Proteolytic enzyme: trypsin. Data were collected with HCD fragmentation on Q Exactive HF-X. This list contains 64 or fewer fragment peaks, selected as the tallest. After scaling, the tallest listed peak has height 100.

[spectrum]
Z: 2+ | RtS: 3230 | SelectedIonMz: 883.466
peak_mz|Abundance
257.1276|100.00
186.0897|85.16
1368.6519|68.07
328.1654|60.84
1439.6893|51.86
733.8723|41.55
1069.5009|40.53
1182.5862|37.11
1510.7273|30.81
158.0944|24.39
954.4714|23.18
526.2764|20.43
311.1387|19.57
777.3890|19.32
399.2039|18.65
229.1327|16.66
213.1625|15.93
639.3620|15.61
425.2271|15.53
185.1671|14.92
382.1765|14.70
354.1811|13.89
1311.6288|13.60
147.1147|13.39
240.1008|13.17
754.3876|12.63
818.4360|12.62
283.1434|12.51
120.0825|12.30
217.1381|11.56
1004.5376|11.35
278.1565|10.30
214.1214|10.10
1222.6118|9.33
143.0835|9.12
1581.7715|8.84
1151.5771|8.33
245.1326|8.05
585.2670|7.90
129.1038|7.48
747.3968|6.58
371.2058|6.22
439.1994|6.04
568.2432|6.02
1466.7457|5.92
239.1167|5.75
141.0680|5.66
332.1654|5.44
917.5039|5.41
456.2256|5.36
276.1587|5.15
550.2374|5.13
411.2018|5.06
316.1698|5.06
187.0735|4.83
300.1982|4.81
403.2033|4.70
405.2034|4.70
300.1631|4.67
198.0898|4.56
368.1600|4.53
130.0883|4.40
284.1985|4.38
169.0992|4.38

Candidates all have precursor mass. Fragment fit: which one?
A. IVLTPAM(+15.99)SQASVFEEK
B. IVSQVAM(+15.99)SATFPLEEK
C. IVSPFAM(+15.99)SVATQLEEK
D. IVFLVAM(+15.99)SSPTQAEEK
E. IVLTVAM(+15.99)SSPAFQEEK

C, i.e. IVSPFAM(+15.99)SVATQLEEK.

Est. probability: 99%
Assigned peaks:
| m/z | ion |
|---|---|
| 120.0825 | F immonium |
| 129.1038 | y1-H2O |
| 130.0883 | y1-NH3 |
| 147.1147 | y1 |
| 185.1671 | a2 |
| 213.1625 | b2 |
| 276.1587 | y2 |
| 300.1982 | b3 |
| 405.2034 | y3 |
| 733.8723 | y13++ |
| 747.3968 | y6 |
| 777.3890 | y14++ |
| 818.4360 | y7 |
| 917.5039 | y8 |
| 1004.5376 | y9 |
| 1151.5771 | y10 |
| 1222.6118 | y11 |
| 1466.7457 | y13 |